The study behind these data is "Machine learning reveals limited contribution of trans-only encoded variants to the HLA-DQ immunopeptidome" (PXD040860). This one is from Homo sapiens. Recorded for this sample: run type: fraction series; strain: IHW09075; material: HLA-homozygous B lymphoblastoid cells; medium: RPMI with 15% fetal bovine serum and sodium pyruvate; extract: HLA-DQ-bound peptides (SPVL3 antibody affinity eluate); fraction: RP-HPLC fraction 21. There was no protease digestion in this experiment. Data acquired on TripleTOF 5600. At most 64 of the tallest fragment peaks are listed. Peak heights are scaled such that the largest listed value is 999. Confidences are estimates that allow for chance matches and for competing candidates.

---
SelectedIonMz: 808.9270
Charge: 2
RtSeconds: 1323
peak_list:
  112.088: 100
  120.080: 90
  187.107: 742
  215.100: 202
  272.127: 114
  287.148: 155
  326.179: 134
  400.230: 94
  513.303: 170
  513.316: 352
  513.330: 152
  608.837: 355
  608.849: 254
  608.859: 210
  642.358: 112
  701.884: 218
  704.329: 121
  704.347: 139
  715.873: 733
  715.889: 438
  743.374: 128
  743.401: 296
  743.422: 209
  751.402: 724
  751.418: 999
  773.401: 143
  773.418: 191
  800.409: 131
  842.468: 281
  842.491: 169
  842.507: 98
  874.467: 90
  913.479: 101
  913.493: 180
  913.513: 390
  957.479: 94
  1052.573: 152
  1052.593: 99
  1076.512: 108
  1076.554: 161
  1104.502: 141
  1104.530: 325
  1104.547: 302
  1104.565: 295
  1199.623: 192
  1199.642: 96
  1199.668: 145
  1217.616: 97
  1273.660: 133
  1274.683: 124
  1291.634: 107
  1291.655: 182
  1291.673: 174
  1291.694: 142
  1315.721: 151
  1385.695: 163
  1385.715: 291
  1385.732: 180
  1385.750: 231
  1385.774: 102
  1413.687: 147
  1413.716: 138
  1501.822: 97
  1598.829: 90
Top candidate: DVGEFRAVTELGRPA
Estimated confidence: 0.99
PTMs: none; Theoretical neutral mass: 1615.8318 Da; Error: +4.7 ppm; Share of listed intensity explained: 49%; Cleavages seen: 12 of 14; Organism: Homo sapiens; Observed mass: 1615.839 Da; Residues whose order the peaks leave open: F5-R6, P14-A15
Matched peaks: 112.088 R-NH3 immonium, 120.080 F immonium, 187.107 y2, 215.100 b2, 272.127 b3, 326.179 y3-NH3, 400.230 y4, 513.316 y5, 608.849 y11^2, 642.358 y6, 701.884 y13^2, 704.329 b6, 715.873 b13^2, 743.401 y7, 751.402 y14^2, 800.409 p-NH3^2, 842.468 y8, 874.467 b8, 913.513 y9, 957.479 b9-H2O, 1052.593 y10-NH3, 1104.530 b10, 1199.623 b11-H2O, 1199.642 y11-NH3, 1217.616 b11, 1274.683 b12, 1385.715 y13-NH3, 1413.716 b13-NH3, 1501.822 y14